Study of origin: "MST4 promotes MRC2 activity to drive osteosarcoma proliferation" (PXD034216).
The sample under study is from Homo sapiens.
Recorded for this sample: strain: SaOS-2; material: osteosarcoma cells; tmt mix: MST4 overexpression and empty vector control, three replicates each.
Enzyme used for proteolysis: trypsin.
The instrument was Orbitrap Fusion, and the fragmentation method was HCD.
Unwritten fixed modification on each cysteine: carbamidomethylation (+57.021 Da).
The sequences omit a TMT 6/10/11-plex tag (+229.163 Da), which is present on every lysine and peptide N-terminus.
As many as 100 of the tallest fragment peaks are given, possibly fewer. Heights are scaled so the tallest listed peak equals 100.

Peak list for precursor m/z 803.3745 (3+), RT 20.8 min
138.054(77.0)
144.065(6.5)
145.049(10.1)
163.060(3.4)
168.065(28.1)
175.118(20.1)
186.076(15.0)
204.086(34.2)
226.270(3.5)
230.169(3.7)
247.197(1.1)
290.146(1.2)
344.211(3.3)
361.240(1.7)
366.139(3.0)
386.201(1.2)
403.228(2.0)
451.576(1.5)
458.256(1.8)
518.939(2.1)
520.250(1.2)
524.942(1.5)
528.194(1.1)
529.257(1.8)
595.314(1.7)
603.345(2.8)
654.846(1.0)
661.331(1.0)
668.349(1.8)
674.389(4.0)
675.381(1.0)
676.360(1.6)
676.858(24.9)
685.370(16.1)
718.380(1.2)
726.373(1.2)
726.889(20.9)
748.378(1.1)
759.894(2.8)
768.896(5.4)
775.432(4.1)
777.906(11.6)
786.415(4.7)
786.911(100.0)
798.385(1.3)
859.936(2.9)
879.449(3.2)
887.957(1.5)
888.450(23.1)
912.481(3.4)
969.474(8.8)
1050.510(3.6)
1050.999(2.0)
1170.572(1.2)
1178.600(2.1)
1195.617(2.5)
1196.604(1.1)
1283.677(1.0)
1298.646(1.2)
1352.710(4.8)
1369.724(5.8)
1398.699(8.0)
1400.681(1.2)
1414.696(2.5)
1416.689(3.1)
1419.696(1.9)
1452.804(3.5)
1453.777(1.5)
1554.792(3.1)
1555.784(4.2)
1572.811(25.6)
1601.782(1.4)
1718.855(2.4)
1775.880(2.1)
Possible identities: {"NN[Glycan:HexNAc2Hex3Fuc1]HTASILDR": 0.90}
Modified residues: an N-glycan of composition HexNAc2Hex3Fuc1 on N2
Theoretical neutral mass: 2407.1064 Da
Bonds covered: 8 of 9
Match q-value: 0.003
Organism: Homo sapiens
Order not shown by the fragments: S6-I7
Ion assignments: 786.911 Y1(2+), 138.054 HexNAc fragment oxonium, 204.086 HexNAc oxonium, 168.065 HexNAc-2H2O oxonium, 1572.811 Y1, 888.450 Y2(2+), 175.118 y1, 685.370 Y0(2+), 186.076 HexNAc-H2O oxonium, 969.474 Y3(2+), 144.065 HexNAc fragment oxonium, 1369.724 Y0, 775.432 y7, 674.389 y6, 230.169 whole tag, 1050.510 Y4(2+), 912.481 y8, 344.211 b1, 366.139 HexHexNAc oxonium, 859.936 Y1+Fuc(2+), 603.345 y5, 1195.617 b9, 1718.855 Y1+Fuc, 1775.880 Y2, 1178.600 b9-NH3, 403.228 y3, 458.256 b2, 595.314 b3, 524.942 Y1(3+), 290.146 y2, 386.201 y3-NH3, 528.194 Hex2HexNAc oxonium